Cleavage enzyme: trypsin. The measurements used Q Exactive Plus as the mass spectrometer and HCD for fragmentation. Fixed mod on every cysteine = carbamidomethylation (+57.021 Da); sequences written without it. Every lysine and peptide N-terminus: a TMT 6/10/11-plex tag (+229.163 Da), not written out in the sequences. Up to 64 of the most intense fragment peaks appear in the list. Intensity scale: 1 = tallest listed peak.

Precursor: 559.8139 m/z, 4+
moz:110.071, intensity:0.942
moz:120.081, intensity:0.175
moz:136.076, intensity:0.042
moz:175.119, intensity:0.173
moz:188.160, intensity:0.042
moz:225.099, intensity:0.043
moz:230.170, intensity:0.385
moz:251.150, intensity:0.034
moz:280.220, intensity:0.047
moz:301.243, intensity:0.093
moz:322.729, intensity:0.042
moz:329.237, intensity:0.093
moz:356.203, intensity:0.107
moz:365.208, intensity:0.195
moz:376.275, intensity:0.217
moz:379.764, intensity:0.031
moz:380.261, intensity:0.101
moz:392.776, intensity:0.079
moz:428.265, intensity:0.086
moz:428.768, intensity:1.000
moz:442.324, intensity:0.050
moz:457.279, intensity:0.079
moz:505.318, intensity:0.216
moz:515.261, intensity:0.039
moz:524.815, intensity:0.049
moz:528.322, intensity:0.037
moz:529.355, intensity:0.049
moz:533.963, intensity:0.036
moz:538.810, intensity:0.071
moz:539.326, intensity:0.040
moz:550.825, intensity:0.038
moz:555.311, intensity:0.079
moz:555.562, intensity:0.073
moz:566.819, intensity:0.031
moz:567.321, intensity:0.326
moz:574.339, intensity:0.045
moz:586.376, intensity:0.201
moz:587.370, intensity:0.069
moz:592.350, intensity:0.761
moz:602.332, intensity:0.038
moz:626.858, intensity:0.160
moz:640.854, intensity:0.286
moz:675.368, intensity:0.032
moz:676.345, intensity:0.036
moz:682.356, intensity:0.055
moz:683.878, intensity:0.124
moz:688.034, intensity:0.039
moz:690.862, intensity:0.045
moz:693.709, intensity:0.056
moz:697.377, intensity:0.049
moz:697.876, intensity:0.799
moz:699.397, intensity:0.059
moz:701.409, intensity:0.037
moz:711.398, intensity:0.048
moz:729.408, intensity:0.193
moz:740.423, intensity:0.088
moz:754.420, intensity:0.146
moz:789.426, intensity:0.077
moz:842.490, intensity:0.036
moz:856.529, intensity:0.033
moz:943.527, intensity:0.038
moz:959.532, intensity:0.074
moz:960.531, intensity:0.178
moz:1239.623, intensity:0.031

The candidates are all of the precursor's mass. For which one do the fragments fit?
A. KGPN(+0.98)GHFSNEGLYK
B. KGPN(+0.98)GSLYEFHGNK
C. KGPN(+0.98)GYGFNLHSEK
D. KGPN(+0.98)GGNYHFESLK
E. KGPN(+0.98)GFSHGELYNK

KGPN(+0.98)GYGFNLHSEK, option C. Count the b and y ions that match: 6 for A, 6 for B, 16 for C, 6 for D and 7 for E.

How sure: near certain, 98%
Peaks accounted for: y1 = 376.275, y2 = 505.318, y3 = 592.350, y4 = 729.408, y4^2 = 365.208, y5 = 842.490, y10^2 = 690.862, b2^2 = 322.729, b4 = 856.529, b4^2 = 428.768, b5^2 = 457.279, b6^2 = 538.810, b7^2 = 567.321, b8^2 = 640.854, b9^2 = 697.876, b10^2 = 754.420, y3-18 = 574.339, y4-18 = 711.398, y4-18^2 = 356.203, prec-18^4 = 555.311, prec-17^4 = 555.562, int HS = 225.099, int LH = 251.150, immonium H = 110.071, immonium F = 120.081, immonium Y = 136.076, intact tag = 230.170